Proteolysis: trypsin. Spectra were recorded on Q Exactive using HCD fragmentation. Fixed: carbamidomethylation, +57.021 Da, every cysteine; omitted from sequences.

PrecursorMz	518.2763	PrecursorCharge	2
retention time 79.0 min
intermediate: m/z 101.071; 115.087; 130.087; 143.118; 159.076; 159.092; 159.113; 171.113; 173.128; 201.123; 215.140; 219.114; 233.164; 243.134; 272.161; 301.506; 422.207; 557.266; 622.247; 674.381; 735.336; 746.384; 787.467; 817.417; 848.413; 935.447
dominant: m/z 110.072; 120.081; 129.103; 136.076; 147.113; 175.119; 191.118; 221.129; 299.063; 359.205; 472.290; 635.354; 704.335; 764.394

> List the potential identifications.
TGIEYIPSR [99%]

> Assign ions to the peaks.
136.076 -> imm. Y; 159.076 -> b2; 175.119 -> y1; 272.161 -> b3; 359.205 -> y3; 472.290 -> y4; 635.354 -> y5; 746.384 -> y6-H2O; 764.394 -> y6

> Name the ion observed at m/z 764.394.
The peak at m/z 764.394 is assigned to y6, which represents the last 6 residues (EYIPSR), charge 1+.

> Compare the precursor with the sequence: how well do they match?
The m/z calculates to 518.2771, so the error is -1.6 ppm.

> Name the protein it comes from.
Delta(24)-sterol reductase (DHCR24, A0A8V0ZY51, Gallus gallus), residues 321 to 329; it is shared, with other genes numbering 1.